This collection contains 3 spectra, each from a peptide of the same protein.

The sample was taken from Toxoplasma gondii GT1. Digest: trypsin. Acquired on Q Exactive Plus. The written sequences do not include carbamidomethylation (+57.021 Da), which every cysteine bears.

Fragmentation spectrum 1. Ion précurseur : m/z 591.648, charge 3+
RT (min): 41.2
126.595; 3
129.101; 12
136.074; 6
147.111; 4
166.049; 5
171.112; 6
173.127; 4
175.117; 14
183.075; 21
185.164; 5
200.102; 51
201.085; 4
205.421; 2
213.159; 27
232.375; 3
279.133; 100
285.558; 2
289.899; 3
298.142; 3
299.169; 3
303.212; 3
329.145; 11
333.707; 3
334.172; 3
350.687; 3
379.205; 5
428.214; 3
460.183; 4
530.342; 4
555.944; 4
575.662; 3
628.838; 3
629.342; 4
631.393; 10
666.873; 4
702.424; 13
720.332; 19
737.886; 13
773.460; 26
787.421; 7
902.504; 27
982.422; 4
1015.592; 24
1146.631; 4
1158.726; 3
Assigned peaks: internal VA = 171.11 | y1 = 175.12 | b2-NH3 = 183.08 | b2 = 200.10 | internal AE = 201.09 | b3 = 299.17 | y2 = 303.21 | internal AEQ = 329.15 | internal QVAE = 428.21 | internal AEQM = 460.18 | y4 = 530.34 | y11-H2O^2 = 628.84 | y11-NH3^2 = 629.34 | y5 = 631.39 | y6 = 702.42 | y13^2 = 737.89 | y7 = 773.46 | y14^2 = 787.42 | y8 = 902.50 | y9 = 1015.59 | y10 = 1146.63
Best candidate: AQVAEQMLEAATLNKR [0.99]

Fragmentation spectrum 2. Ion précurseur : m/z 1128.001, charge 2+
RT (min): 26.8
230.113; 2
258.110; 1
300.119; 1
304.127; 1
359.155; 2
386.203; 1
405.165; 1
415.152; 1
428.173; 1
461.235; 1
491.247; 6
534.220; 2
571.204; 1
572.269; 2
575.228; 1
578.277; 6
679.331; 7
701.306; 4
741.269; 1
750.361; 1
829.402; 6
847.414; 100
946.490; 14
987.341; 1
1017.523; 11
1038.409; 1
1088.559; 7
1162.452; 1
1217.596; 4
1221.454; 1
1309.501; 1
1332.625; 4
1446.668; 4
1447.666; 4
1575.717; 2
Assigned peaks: internal TQ = 230.11 | internal QE = 258.11 | b3-H2O = 304.13 | internal ETQ = 359.16 | y3-H2O = 386.20 | y4 = 491.25 | b5-H2O = 534.22 | internal PATSSQ = 572.27 | y5 = 578.28 | y6 = 679.33 | y7 = 750.36 | y8-H2O = 829.40 | y8 = 847.41 | y9 = 946.49 | y10 = 1017.52 | b9 = 1038.41 | y11 = 1088.56 | y12 = 1217.60 | b11-NH3 = 1221.45 | b12 = 1309.50 | y13 = 1332.63 | y14 = 1446.67 | y14 iso1 = 1447.67 | y15 = 1575.72
Best candidate: FSSETQENDEAAVPATSSQEK [0.99]

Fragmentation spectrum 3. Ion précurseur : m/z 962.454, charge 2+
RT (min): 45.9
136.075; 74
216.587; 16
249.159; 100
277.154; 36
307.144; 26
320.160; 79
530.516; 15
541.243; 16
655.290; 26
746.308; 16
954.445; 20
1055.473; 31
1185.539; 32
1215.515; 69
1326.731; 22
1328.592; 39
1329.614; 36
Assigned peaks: imm(Y) = 136.08 | a2 = 249.16 | b2 = 277.15 | y2 = 307.14 | internal YGV = 320.16 | y4 = 541.24 | y5 = 655.29 | y8 = 954.45 | y9 = 1055.47 | y10 = 1215.52 | y11 = 1328.59
Best candidate: YIYGVICTGELNYACK [0.99]

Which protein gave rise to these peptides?
Uncharacterized protein (TGGT1_244250, S7UEL7).

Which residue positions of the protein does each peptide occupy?
YIYGVICTGELNYACK (180-195), AQVAEQMLEAATLNKR (237-252), FSSETQENDEAAVPATSSQEK (253-273).

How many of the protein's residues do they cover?
9% coverage, from 53 of 616 residues.